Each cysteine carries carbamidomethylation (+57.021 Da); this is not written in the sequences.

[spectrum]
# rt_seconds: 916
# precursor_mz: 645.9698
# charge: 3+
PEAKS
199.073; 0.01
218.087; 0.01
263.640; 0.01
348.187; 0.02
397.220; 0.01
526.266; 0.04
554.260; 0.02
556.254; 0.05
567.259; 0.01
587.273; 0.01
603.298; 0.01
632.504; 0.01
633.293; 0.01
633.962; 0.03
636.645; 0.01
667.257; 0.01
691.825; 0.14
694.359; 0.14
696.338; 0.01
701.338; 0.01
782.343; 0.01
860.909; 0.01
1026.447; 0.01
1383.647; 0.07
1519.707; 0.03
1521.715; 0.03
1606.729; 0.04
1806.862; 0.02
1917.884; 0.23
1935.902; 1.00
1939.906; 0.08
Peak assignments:
m/z 526.266: y4
m/z 263.640: y4 2+
m/z 694.359: y6
m/z 691.825: y11 2+
m/z 1519.707: y12
m/z 1606.729: y13
m/z 1806.862: y15
m/z 554.260: b5
m/z 556.254: b9 2+
m/z 1026.447: y8-NH3
m/z 199.073: b2-H2O
m/z 633.293: b6-H2O
m/z 1935.902: precursor
Matches:
* ESLSHPIEW[Dioxidation]MPAHVDR (0.40)

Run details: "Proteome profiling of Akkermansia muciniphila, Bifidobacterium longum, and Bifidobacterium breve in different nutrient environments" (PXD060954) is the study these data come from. Species of origin: Akkermansia muciniphila ATCC BAA-835. The peptides come from proteins digested with trypsin. Instrument for these spectra: timsTOF Pro.